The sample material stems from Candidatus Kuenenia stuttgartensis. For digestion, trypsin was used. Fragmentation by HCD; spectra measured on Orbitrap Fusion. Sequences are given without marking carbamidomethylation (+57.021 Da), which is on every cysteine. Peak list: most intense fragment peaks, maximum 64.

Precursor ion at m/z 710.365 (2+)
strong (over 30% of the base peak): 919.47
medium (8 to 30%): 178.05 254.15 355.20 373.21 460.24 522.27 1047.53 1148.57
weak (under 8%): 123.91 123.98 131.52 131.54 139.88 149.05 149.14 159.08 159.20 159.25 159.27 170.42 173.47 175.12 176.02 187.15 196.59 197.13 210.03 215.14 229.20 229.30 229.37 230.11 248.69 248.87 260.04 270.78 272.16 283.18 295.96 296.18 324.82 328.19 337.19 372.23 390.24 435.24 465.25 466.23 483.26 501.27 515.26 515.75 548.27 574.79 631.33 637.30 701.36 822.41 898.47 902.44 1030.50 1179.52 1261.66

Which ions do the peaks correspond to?
  159.08 b2
  175.12 y1
  187.15 int(TL-CO)
  197.13 int(TL-H2O)
  215.14 int(TL)
  230.11 int(TQ)
  254.15 b3-H2O
  272.16 b3
  283.18 int(PGK)
  355.20 b4-H2O
  373.21 b4
  435.24 y3
  460.24 y8^2+
  483.26 b5-H2O
  501.27 b5
  515.26 y9-H2O^2+
  515.75 y9-NH3^2+
  522.27 y4
  574.79 y10^2+
  631.33 y11^2+
  637.30 y5
  701.36 p-H2O^2+
  822.41 y7
  898.47 b9
  902.44 y8-NH3
  919.47 y8
  1030.50 y9-NH3
  1047.53 y9
  1148.57 y10
  1261.66 y11

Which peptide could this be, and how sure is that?
GTLTQPGKDSPYR
Certainty: confident, 99%

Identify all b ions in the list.
b2, b3, b4, b5 and b9.

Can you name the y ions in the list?
y1, y3, y4, y5, y7, y8, y9, y10 and y11.

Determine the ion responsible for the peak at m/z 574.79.
Peak at m/z 574.79, assigned y10^2+: the last 10 residues (TQPGKDSPYR), charge 2+.